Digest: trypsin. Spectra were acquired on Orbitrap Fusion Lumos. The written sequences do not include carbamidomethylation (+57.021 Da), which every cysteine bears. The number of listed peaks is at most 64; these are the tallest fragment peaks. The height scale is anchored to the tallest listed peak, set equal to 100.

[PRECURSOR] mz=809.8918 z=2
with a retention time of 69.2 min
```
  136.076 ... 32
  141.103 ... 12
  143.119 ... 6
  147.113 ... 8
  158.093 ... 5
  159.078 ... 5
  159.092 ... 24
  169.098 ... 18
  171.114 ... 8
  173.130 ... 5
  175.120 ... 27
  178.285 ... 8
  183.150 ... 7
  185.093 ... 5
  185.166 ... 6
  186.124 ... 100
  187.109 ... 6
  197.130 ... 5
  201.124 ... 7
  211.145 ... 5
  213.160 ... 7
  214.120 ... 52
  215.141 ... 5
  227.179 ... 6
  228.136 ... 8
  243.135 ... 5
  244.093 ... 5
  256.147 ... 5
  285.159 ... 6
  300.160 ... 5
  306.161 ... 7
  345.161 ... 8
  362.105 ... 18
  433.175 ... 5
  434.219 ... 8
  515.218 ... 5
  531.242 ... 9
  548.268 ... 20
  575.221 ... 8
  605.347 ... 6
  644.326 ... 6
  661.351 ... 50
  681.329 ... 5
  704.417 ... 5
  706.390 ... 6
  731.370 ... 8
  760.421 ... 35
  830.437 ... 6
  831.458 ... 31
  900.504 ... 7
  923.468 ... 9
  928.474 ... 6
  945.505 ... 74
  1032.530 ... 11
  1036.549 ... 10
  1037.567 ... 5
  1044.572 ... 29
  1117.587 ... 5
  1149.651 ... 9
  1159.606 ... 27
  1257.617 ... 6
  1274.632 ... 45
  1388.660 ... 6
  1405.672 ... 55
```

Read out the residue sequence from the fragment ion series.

The precursor at m/z 809.8918, charge 2+, has a neutral mass of 1617.769 Da.

y series, read from the C-terminus, beginning at water plus a proton (19.018):
y1 175.120: +156.102 = R
y2 306.161: +131.041 = M
y3 434.219: +128.058 = Q
y4 548.268: +114.049 = N
y5 661.351: +113.083 = L/I
y6 760.421: +99.070 = V
y7 831.458: +71.037 = A
y8 945.505: +114.047 = N
y9 1044.572: +99.067 = V
y10 1159.606: +115.034 = D
y11 1274.632: +115.026 = D
y12 1405.672: +131.040 = M
From the last y ion to the intact peptide (MH+): 213.10 = possibly G + R, or N + V (order not shown)

Series: b; read from: N-terminus; start: a proton (1.007):
b2 214.120: +213.113 = possibly G + R, or N + V (order not shown)
b3 345.161: +131.041 = M
b5 575.221: +230.060 = perhaps D + D

The steps fix <gap 213.113>MDDVNAVLNQMR, where a mass stands for residues that they leave open. Each L may be isoleucine.

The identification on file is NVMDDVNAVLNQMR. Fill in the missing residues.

- NV: calculated 213.111, observed 213.113
Calculated mass 1617.760 Da; observed 1617.769 Da.

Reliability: 99%
What each peak is: 143.119 AV-CO internal | 158.093 y1-NH3 | 171.114 AV internal | 175.120 y1 | 185.166 VL-CO internal | 186.124 a2 | 213.160 VL internal | 214.120 b2 | 228.136 LN internal | 285.159 VNA internal | 306.161 y2 | 345.161 b3 | 362.105 MDD internal | 434.219 y3 | 531.242 y4-NH3 | 548.268 y4 | 575.221 b5 | 644.326 y5-NH3 | 661.351 y5 | 760.421 y6 | 831.458 y7 | 928.474 y8-NH3 | 945.505 y8 | 1044.572 y9 | 1159.606 y10 | 1257.617 y11-NH3 | 1274.632 y11 | 1388.660 y12-NH3 | 1405.672 y12